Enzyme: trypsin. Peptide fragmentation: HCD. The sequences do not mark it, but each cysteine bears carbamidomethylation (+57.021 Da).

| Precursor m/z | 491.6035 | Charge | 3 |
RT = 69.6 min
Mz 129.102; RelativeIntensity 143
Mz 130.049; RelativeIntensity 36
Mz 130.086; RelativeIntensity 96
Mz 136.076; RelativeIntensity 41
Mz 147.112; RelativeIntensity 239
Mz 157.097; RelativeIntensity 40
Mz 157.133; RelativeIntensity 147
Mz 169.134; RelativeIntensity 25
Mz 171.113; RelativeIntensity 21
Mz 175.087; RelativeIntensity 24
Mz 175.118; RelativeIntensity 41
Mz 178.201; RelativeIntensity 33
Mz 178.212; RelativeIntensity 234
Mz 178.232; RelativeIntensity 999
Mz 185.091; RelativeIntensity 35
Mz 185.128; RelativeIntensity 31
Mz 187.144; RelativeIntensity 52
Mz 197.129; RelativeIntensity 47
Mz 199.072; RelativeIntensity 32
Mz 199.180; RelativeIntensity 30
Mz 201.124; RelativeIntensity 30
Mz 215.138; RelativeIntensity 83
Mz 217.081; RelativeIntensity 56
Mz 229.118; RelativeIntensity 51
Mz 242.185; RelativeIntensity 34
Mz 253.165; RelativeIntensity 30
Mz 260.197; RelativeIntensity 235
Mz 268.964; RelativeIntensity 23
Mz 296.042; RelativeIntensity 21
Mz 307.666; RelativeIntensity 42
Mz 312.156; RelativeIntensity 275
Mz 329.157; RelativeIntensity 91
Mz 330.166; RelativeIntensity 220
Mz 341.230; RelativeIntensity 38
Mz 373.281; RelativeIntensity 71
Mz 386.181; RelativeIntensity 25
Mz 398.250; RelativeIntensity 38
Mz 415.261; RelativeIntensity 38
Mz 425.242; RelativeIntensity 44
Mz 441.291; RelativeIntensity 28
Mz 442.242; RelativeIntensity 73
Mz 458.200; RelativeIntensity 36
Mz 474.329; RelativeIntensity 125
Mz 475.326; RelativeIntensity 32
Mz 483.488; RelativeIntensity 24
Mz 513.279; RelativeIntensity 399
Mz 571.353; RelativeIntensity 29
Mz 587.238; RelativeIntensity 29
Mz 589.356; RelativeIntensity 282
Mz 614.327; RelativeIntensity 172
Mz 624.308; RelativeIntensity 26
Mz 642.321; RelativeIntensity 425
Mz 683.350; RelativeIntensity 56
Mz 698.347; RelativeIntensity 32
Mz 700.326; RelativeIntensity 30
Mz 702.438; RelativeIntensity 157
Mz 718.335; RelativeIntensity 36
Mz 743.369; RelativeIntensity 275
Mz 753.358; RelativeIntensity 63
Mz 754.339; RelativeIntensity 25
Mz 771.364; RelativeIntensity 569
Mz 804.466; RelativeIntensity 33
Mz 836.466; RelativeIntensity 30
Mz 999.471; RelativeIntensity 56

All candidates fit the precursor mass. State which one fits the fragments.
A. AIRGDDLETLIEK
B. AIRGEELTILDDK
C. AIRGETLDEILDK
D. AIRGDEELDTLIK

AIRGDEELDTLIK, listed as D.

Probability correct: 0.99
Identified fragments: 147.112 -> y1+ | 260.197 -> y2+ | 373.281 -> y3+ | 187.144 -> y3++ | 474.329 -> y4+ | 589.356 -> y5+ | 702.438 -> y6+ | 185.128 -> b2+ | 341.230 -> b3+ | 398.250 -> b4+ | 513.279 -> b5+ | 642.321 -> b6+ | 771.364 -> b7+ | 999.471 -> b9+ | 129.102 -> y1-H2O+ | 130.086 -> y1-NH3+ | 242.185 -> y2-H2O+ | 624.308 -> b6-H2O+ | 753.358 -> b7-H2O+ | 754.339 -> b7-NH3+ | 157.133 -> a2+ | 614.327 -> a6+ | 743.369 -> a7+ | 197.129 -> int. TL-H2O | 199.072 -> int. DT-H2O | 201.124 -> int. LD-CO | 215.138 -> int. TL | 217.081 -> int. DT | 229.118 -> int. LD | 312.156 -> int. LDT-H2O | 329.157 -> int. RGD | 330.166 -> int. LDT | 442.242 -> int. IRGD | 458.200 -> int. RGDE